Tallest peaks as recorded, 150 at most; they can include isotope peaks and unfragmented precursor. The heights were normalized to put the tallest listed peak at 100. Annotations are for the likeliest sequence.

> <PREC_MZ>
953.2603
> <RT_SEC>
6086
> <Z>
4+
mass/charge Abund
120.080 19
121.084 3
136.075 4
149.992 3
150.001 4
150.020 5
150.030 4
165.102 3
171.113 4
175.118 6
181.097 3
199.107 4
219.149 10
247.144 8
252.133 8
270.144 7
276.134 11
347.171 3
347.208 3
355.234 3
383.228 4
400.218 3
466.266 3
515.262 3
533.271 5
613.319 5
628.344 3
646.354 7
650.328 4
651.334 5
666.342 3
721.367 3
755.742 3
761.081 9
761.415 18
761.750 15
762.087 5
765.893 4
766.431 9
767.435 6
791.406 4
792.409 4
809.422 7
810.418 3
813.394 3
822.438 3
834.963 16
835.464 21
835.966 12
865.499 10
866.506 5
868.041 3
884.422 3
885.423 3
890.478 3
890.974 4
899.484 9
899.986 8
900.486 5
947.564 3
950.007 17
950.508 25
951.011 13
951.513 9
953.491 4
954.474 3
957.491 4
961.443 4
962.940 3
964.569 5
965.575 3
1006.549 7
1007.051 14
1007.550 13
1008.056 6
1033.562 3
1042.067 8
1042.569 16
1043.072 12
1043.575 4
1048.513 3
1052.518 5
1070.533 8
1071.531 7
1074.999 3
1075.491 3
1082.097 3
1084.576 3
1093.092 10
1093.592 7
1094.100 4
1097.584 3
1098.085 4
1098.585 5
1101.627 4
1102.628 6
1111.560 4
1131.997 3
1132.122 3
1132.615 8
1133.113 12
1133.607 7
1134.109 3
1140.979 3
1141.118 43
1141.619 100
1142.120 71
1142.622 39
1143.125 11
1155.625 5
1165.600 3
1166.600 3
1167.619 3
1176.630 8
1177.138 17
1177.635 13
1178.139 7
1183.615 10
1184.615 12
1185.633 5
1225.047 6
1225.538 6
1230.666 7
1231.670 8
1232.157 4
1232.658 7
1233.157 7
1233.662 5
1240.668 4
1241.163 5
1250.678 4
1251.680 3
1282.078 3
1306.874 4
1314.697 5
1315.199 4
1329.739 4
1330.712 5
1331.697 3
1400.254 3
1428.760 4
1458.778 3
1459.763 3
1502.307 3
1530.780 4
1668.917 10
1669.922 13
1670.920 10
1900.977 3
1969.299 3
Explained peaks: 175.12 (y1 +R) | 766.43 (y7) | 865.50 (y8 +V) | 964.57 (y9 +V) | 1101.63 (y10 +H) | 1230.67 (y11 +E) | 1329.74 (y12 +V) | 1458.78 (y13 +E) | 1668.92 (y15 +PL) | 834.96 (y15++) | 899.48 (y16++ +E) | 950.01 (y17++ +T) | 1006.55 (y18++ +L) | 1042.07 (y19++ +A) | 1141.12 (y21++ +PT) | 761.08 (y21+++) | 1176.63 (y22++ +A) | 1240.67 (y23++ +Q) | 247.14 (b2 +VF) | 533.27 (b6) | 646.35 (b7 +L) | 809.42 (b8 +Y) | 1070.53 (b11 +FGG) | 1183.62 (b12 +L) | 890.48 (y16-H2O++) | 890.97 (y16-NH3++) | 1033.56 (y19-NH3++) | 1132.12 (y21-H2O++) | 1132.62 (y21-NH3++) | 1231.67 (y23-H2O++) | 515.26 (b6-H2O) | 628.34 (b7-H2O) | 791.41 (b8-H2O) | 1052.52 (b11-H2O) | 1165.60 (b12-H2O) | 219.15 (a2) | 1155.63 (a12) | 171.11 (internal GL) | 181.10 (internal PT-H2O) | 199.11 (internal PT) | 252.13 (internal APT-H2O) | 270.14 (internal APT) | 276.13 (internal FQ) | 347.17 (internal FQA) | 383.23 (internal PTAL) | 613.32 (internal PTALTE) | 120.08 (F immonium) | 136.08 (Y immonium) | 121.08 (F immonium M+1) | 761.42 (y21+++ M+1) | 761.75 (y21+++ M+2) | 762.09 (y21+++ M+3) | 767.44 (y7 M+1) | 792.41 (b8-H2O M+1) | 810.42 (b8 M+1) | 835.46 (y15++ M+1) | 835.97 (y15++ M+2) | 866.51 (y8 M+1) | 899.99 (y16++ M+1) | 900.49 (y16++ M+2) | 950.51 (y17++ M+1) | 951.01 (y17++ M+2) | 951.51 (y17++ M+3) | 965.58 (y9 M+1) | 1007.05 (y18++ M+1) | 1007.55 (y18++ M+2) | 1008.06 (y18++ M+3) | 1042.57 (y19++ M+1) | 1043.07 (y19++ M+2) | 1043.58 (y19++ M+3) | 1071.53 (b11 M+1) | 1133.11 (y21-NH3++ M+1) | 1133.61 (y21-NH3++ M+2) | 1134.11 (y21-NH3++ M+3) | 1141.62 (y21++ M+1) | 1142.12 (y21++ M+2) | 1142.62 (y21++ M+3) | 1166.60 (b12-H2O M+1) | 1177.14 (y22++ M+1) | 1177.64 (y22++ M+2) | 1178.14 (y22++ M+3) | 1184.62 (b12 M+1) | 1241.16 (y23++ M+1) | 1669.92 (y15 M+1) | 1670.92 (y15 M+2)
Best match: VFTGGALYFGGLFQAPTALTEPLEVEHVVGQGVLHR
Chance of being right: 99%
Chemical formula: C177H269N45O49; Calculated mass: 3808.9941 Da; Cleavages seen: 22 of 35; Protein match: 2-oxoglutarate and iron-dependent oxygenase domain-containing protein 2 (OGFOD2, Q6N063); Organism: Homo sapiens

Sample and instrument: The sample material stems from Homo sapiens. Experimental condition: strain: U2OS; material: cells; genotype: overexpression of TMEM55B-GFP; extract: GFP immunoprecipitation, gel bands. The protease here was trypsin. Instrument: Orbitrap Fusion Lumos; fragmentation: HCD.